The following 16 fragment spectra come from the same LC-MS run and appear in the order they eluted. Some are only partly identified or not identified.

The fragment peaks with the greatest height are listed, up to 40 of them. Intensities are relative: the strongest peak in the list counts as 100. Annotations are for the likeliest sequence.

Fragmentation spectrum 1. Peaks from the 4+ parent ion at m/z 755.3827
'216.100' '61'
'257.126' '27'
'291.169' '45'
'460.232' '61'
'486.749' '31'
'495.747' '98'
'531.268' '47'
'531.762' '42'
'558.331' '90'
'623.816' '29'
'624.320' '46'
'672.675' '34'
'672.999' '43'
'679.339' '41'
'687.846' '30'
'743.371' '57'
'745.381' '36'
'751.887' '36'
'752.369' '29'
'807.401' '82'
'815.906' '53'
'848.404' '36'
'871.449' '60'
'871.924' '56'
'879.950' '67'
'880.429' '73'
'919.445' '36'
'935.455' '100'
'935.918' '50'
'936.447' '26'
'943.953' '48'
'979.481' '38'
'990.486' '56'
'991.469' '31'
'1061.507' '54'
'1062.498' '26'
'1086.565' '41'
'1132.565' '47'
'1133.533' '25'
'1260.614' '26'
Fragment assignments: -
Likeliest peptide: no reliable match

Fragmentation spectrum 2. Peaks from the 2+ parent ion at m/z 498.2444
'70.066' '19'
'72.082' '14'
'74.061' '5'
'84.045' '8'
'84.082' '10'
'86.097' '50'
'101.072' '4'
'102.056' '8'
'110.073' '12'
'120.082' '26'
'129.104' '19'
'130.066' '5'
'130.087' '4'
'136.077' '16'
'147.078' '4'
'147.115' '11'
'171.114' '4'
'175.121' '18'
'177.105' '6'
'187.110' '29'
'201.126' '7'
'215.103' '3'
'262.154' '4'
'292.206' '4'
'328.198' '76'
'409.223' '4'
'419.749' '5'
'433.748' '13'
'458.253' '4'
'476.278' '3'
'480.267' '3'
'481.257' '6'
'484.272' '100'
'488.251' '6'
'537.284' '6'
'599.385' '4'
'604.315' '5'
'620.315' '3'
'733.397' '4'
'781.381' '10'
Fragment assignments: -
Likeliest peptide: unknown

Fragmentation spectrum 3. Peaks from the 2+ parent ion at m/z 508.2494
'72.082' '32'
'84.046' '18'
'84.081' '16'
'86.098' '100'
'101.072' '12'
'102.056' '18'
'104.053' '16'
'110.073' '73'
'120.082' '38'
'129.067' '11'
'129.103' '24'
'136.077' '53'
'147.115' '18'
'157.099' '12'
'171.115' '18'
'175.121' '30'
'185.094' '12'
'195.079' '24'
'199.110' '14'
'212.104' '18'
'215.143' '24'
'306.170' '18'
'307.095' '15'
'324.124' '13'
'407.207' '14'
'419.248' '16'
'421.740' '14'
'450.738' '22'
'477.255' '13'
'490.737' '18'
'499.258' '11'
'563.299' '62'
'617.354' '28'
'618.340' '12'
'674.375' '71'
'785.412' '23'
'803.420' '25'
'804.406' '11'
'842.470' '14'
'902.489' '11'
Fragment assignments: -
Likeliest peptide: unassigned

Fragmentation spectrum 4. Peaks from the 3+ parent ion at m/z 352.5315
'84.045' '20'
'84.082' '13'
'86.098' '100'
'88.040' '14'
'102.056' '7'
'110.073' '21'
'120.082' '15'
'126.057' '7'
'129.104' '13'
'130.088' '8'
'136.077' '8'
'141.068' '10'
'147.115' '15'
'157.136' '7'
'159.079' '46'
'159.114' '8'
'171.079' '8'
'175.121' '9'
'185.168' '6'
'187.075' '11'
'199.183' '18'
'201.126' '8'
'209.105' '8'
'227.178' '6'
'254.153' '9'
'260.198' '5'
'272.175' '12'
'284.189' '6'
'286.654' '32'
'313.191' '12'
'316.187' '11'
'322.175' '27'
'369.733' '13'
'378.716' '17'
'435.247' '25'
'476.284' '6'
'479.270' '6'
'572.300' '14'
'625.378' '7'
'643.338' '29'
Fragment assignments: 175.121: y(1) +R, 272.175: y(2) +P, 572.300: y(4) +HY, 286.654: y(4)^2, 643.338: y(5) +A, 322.175: y(5)^2, 378.716: y(6)^2 +I, 187.075: b(2) +DA, 88.040: a(1), 159.079: a(2), 199.183: int(LI-28), 209.105: int(AH), 227.178: int(LI), 86.098: immonium L/I, 110.073: immonium H, 136.077: immonium Y
Likeliest peptide: DALIAHYPR
Probability: 99%
Lower-ranked matches: none in contention
Calculated monoisotopic mass: 1054.5560 Da
Bond coverage: 6 of 8
Source protein: Splicing factor 3B subunit 1 (SF3B1, O75533)

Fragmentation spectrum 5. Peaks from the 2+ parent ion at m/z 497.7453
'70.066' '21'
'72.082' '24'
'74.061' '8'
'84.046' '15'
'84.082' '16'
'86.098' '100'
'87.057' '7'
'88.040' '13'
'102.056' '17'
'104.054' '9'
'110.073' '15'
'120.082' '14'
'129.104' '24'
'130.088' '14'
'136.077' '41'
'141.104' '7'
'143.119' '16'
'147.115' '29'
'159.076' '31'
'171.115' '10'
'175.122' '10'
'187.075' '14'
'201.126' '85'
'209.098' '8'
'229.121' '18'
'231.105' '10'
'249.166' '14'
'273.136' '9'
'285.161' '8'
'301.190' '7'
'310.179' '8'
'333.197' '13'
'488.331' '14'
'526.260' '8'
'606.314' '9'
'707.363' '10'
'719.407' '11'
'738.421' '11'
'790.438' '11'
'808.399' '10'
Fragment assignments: 147.115: y(1) +K, 333.197: y(2) +W, 606.314: y(4) +C[Carbamidomethyl]I, 707.363: y(5) +T, 187.075: b(2) +DA, 129.104: y(1)-18, 130.088: y(1)-17, 88.040: a(1), 159.076: a(2), 74.061: immonium T, 84.082: immonium K-17, 86.098: immonium L/I
Likeliest peptide: DATTC[Carbamidomethyl]IWK
Probability: 99%
Lower-ranked matches: none in contention
Calculated monoisotopic mass: 993.4590 Da
Bond coverage: 5 of 7
Source protein: Probable cytosolic iron-sulfur protein assembly protein CIAO1 (CIAO1, O76071)

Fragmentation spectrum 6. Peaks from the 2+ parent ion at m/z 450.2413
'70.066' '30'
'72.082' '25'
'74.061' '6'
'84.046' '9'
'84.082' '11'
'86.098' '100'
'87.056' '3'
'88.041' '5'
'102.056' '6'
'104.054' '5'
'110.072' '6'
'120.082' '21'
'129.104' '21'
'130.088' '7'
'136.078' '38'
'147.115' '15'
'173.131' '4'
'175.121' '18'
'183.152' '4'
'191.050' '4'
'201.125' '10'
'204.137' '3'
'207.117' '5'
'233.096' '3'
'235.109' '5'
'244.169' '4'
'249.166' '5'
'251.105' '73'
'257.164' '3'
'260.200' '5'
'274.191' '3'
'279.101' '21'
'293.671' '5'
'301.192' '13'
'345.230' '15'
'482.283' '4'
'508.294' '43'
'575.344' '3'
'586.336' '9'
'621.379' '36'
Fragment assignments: 175.121: y(1) +R, 274.191: y(2) +V, 345.230: y(3) +A, 508.294: y(4) +Y, 621.379: y(5) +L, 279.101: b(2) +DY, 257.164: y(2)-17, 88.041: a(1), 251.105: a(2), 207.117: int(YA-28), 235.109: int(YA), 72.082: immonium V, 86.098: immonium L/I, 136.078: immonium Y
Likeliest peptide: DYLYAVR
Probability: 98%
Lower-ranked matches: none in contention
Calculated monoisotopic mass: 898.4549 Da
Bond coverage: 5 of 6

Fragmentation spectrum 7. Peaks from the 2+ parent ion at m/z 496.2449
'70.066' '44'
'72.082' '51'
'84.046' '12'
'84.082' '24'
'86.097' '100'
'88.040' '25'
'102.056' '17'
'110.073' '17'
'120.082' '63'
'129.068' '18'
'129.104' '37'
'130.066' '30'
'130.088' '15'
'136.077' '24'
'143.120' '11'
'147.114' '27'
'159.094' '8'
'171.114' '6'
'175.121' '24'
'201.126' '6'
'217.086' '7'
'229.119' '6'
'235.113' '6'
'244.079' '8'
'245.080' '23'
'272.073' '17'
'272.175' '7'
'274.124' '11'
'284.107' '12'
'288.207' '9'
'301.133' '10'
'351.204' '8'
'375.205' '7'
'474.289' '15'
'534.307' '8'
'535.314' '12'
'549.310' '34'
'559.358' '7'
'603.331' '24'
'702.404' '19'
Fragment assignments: 175.121: y(1) +R, 288.207: y(2) +L, 474.289: y(3) +W, 603.331: y(4) +E, 702.404: y(5) +V, 272.073: b(2)-18, 102.056: a(1), 72.082: immonium V, 84.046: immonium E-18, 86.097: immonium L/I, 159.094: immonium W
Likeliest peptide: EC[Carbamidomethyl]VEWLR
Probability: 99%
Lower-ranked matches: none in contention
Calculated monoisotopic mass: 990.4593 Da
Bond coverage: 5 of 6
Source protein: HLA class I histocompatibility antigen, B alpha chain (HLA-B, P01889)

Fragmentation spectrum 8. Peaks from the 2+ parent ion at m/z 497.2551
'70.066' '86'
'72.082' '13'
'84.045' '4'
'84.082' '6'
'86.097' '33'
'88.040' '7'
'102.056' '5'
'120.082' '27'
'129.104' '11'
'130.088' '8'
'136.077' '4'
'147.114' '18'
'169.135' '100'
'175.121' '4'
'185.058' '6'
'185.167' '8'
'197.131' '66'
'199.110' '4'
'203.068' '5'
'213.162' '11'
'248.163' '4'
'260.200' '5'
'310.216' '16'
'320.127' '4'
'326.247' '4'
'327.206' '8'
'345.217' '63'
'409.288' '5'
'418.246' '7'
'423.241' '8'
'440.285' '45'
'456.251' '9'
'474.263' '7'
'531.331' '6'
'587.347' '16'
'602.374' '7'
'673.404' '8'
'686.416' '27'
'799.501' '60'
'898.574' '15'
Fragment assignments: 147.114: y(1) +K, 260.200: y(2) +L, 129.104: y(1)-18, 130.088: y(1)-17, 88.040: a(1), 203.068: a(2), 84.045: immonium E-18, 84.082: immonium K-17, 86.097: immonium L/I, 102.056: immonium E, 120.082: immonium F
Likeliest peptide: DDENFILK
Probability: 25%
Lower-ranked matches: DDLENFLK (5%)
The evidence is split between these peptides.

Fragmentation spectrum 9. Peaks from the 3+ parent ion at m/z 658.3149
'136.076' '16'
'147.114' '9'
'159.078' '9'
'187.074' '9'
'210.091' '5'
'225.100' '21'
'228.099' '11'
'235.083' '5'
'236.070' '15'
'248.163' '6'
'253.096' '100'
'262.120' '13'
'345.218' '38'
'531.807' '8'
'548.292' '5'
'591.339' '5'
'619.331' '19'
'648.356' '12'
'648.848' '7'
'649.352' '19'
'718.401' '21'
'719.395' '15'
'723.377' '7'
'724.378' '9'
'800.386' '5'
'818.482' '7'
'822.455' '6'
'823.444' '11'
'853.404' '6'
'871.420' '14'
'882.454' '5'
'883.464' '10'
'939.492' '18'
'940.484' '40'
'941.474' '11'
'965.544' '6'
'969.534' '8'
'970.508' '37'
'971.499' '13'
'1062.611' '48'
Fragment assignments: 939.492: y(8), 136.076: immonium Y
Likeliest peptide: EYYFASDASAVIEHTNR
Probability: 55%
Lower-ranked matches: none in contention

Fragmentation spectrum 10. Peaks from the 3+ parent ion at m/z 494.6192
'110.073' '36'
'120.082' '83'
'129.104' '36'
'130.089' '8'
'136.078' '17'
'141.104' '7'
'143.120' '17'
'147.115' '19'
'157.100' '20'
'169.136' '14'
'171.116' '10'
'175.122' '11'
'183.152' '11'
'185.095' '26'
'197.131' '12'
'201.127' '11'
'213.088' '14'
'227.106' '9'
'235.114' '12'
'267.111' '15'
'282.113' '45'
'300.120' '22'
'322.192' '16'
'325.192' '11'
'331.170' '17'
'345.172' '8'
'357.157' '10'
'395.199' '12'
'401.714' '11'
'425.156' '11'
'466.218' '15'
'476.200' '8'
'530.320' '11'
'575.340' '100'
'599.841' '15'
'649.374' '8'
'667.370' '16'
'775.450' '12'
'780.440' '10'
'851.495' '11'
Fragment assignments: 175.122: y(1) +R, 530.320: y(4) +NQI, 667.370: y(5) +H, 780.440: y(6) +L, 851.495: y(7) +A, 599.841: y(10)^2 +SFL, 649.374: y(11)^2 +V, 185.095: b(2) +SP, 157.100: a(2), 322.192: int(ALH), 110.073: immonium H, 120.082: immonium F
Likeliest peptide: SPVSFLALHNQIR
Probability: 99%
Lower-ranked matches: none in contention
Calculated monoisotopic mass: 1480.8150 Da
Bond coverage: 7 of 12
Source protein: Regulator of nonsense transcripts 1 (UPF1, Q92900)

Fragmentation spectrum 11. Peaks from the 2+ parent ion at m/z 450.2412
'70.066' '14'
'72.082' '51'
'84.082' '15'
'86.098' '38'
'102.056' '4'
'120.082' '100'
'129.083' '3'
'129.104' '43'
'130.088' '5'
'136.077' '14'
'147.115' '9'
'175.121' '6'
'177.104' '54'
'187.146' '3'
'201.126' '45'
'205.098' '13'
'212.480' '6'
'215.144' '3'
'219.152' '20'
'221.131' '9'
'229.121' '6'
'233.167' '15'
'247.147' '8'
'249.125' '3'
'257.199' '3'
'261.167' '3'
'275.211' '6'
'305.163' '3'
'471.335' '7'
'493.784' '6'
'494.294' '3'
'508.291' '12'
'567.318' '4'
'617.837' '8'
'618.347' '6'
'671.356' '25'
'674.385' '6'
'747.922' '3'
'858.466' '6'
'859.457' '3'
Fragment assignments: -
Likeliest peptide: no confident match

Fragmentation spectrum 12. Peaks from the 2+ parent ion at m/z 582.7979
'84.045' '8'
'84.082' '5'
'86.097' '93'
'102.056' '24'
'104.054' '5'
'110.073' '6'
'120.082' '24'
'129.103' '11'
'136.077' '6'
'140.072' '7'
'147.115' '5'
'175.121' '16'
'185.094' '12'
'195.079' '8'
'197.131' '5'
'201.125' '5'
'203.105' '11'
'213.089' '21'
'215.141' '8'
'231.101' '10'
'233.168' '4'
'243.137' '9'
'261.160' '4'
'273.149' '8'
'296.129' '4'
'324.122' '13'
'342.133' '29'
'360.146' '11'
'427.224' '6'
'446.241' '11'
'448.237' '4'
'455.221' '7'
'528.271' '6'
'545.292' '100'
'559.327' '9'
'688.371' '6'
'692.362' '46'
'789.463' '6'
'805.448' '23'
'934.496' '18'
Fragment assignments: 175.121: y(1) +R, 448.237: y(3) +C[Carbamidomethyl]L, 545.292: y(4) +P, 273.149: y(4)^2, 692.362: y(5) +F, 805.448: y(6) +L, 934.496: y(7) +E, 231.101: b(2) +ET, 360.146: b(3) +E, 528.271: y(4)-17, 213.089: b(2)-18, 342.133: b(3)-18, 455.221: b(4)-18, 102.056: a(1), 203.105: a(2), 215.141: int(EL-28), 243.137: int(EL), 84.045: immonium E-18, 86.097: immonium L/I, 120.082: immonium F
Likeliest peptide: ETELFPC[Carbamidomethyl]LR
Probability: 99%
Lower-ranked matches: none in contention
Calculated monoisotopic mass: 1163.5645 Da
Bond coverage: 6 of 8

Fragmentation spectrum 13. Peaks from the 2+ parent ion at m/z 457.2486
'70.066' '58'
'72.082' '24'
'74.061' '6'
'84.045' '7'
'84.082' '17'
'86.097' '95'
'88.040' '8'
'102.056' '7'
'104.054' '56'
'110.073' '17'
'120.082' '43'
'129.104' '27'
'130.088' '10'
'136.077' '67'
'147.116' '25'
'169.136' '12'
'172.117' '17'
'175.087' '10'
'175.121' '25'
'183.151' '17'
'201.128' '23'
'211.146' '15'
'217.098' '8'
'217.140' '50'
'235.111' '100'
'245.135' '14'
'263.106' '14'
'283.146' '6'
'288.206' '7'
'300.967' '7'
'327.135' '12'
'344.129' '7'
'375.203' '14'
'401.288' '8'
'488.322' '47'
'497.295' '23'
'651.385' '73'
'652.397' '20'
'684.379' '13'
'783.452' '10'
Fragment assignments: 175.121: y(1) +R, 288.206: y(2) +I, 401.288: y(3) +L, 488.322: y(4) +S, 651.385: y(5) +Y, 263.106: b(2) +DF, 88.040: a(1), 235.111: a(2), 86.097: immonium L/I, 120.082: immonium F, 136.077: immonium Y
Likeliest peptide: DFYSLIR
Probability: 99%
Lower-ranked matches: none in contention
Calculated monoisotopic mass: 912.4705 Da
Bond coverage: 5 of 6
Source protein: Inactive hydroxysteroid dehydrogenase-like protein 1 (HSDL1, Q3SXM5)

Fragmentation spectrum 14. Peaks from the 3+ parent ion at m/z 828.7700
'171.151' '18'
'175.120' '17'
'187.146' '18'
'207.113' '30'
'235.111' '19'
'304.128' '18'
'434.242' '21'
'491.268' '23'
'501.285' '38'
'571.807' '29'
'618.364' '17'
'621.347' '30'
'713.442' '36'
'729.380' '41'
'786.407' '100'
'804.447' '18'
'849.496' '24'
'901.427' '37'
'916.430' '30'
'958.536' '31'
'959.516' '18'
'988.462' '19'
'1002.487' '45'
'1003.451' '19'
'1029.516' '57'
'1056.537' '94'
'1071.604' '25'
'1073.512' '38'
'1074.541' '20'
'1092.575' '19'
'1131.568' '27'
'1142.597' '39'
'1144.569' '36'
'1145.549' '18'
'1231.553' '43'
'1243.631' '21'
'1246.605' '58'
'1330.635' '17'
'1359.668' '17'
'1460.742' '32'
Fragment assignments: -
Likeliest peptide: no confident match

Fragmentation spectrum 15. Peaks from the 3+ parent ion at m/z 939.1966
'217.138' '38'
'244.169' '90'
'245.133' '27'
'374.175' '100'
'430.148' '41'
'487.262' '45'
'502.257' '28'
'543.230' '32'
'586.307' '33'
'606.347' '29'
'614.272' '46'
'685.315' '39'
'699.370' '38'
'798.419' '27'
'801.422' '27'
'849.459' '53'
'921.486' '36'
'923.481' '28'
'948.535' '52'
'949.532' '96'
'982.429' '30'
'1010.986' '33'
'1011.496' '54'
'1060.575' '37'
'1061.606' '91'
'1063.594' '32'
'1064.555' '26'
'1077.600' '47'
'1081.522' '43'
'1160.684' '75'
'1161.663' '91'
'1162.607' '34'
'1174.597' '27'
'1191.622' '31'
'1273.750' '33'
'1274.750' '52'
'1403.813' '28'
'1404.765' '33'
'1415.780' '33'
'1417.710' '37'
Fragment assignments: 606.347: y(6), 949.532: y(9) +TAK[Carbamyl], 1077.600: y(10) +Q, 502.257: b(5), 1060.575: y(10)-17, 699.370: b(13)-18^2
Likeliest peptide: ISDSVLVDIKDTEPLIQTAK[Carbamyl]TTLGSK
Probability: 30%
Lower-ranked matches: ISDSVLVDIKDTEPLIQTAKTTLGSK[Carbamyl] (5%)
Same sequence; the site is what is uncertain.

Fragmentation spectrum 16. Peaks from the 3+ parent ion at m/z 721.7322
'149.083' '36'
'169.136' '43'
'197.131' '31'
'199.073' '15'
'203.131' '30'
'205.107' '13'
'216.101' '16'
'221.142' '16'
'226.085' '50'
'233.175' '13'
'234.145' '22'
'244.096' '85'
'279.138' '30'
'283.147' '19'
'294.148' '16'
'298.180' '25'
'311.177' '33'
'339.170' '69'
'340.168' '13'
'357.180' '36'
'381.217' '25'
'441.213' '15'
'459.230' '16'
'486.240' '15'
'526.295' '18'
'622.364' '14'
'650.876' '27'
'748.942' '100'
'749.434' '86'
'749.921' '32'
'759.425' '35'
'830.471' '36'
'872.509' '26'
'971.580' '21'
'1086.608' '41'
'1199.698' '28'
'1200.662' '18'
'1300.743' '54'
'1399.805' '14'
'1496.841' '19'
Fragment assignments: 234.145: y(2) +SK, 381.217: y(3) +F, 622.364: y(5) +QI, 759.425: y(6) +H, 872.509: y(7) +L, 971.580: y(8) +V, 1086.608: y(9) +D, 1199.698: y(10) +L, 1300.743: y(11) +T, 650.876: y(11)^2, 1399.805: y(12) +V, 748.942: y(13)^2 +P, 830.471: y(14)^2 +Y, 244.096: b(2) +EN, 357.180: b(3) +L, 226.085: b(2)-18, 339.170: b(3)-18, 486.240: b(4)-18, 216.101: a(2), 169.136: int(PV-28), 197.131: int(PV), 298.180: int(PVT), 526.295: int(PVTLD)
Likeliest peptide: ENLFYPVTLDVLHQIFSK
Probability: 99%
Lower-ranked matches: none in contention
Calculated monoisotopic mass: 2162.1412 Da
Bond coverage: 14 of 17
Source protein: Polypyrimidine tract-binding protein 1 (PTBP1, P26599)

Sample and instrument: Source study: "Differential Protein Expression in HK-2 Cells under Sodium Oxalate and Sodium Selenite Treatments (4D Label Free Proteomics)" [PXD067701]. The sample analysed here came from Homo sapiens. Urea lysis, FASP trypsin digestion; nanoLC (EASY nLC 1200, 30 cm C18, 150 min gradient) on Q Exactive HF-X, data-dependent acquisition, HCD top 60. Sample conditions: strain: HK-2; material: cells; treatment: sodium oxalate. Enzymatic digestion was performed using trypsin. Ion dissociation was performed by HCD.